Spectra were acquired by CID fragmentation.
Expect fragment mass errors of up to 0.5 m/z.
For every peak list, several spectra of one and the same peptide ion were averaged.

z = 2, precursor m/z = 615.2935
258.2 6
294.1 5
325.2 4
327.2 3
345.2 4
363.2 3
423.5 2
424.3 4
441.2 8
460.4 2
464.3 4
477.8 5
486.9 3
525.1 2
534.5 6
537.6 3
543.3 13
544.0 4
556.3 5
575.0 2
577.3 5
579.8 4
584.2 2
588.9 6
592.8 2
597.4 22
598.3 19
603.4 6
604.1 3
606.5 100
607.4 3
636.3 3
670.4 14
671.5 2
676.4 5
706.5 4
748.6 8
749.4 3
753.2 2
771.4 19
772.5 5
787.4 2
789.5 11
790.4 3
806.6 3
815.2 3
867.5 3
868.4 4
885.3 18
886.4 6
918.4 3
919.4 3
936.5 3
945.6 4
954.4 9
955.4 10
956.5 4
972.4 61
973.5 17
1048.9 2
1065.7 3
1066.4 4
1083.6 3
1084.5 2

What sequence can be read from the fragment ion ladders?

From precursor m/z 615.2935 and charge 2+, the neutral mass comes to 1228.572 Da.

With water plus a proton (19.018) as the starting point, the y ladder from the C-terminus reads:
y2 294.1: +275.1 = a gap (could be F + K/Q, or K/Q + M(+15.99), in either order)
y4 556.3: +262.2 = a gap (could be D + F, or D + M(+15.99), or M + M, or V + Y, in either order)
y5 670.4: +114.1 = N
y6 771.4: +101.0 = T
y7 885.3: +113.9 = N
y8 972.4: +87.1 = S
From: last y ion; to: whole peptide (MH+); difference: 257.2 = a gap (could be A + W, or E + K/Q, or R + T, in either order)

b ions in order from the N-terminus, measured from a proton (1.007):
b ion 258.2: +257.2 = a gap (could be A + W, or E + K/Q, or R + T, in either order)
b ion 345.2: +87.0 = S
b ion 789.5: +444.3 = unidentified residues
b ion 936.5: +147.0 = F
b ion 1083.6: +147.1 = F
From the end of the b ladder to the whole peptide (MH+, less water): 128.0 = K/Q

The complement of y 556.3 lies 115.2 from b 789.5: D

These singly charged ions give only part of the sequence: (257.2 Da)SNTNDFF(K/Q).

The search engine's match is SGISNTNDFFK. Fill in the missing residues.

Gap 257.2 -> SGI (257.138)
The peptide's calculated mass is 1228.572 Da.

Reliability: near certain
Fragment matches: 258.2 = b3 | 294.1 = y2 | 327.2 = b4-H2O | 345.2 = b4 | 424.3 = y3-NH3 | 441.2 = y3 or b5-H2O | 543.3 = b6-NH3 or y9++ | 556.3 = y4 | 606.5 = precursor-H2O++ | 670.4 = y5 | 671.5 = y5 M+1 | 771.4 = y6 | 772.5 = y6 M+1 | 789.5 = b8 | 790.4 = b8 M+1 | 867.5 = y7-H2O | 868.4 = y7-NH3 | 885.3 = y7 | 886.4 = y7 M+1 | 918.4 = b9-H2O | 919.4 = b9-NH3 | 936.5 = b9 | 954.4 = y8-H2O | 955.4 = y8-NH3 | 956.5 = y8-NH3 M+1 | 972.4 = y8 | 973.5 = y8 M+1 | 1066.4 = b10-NH3 | 1083.6 = b10 | 1084.5 = b10 M+1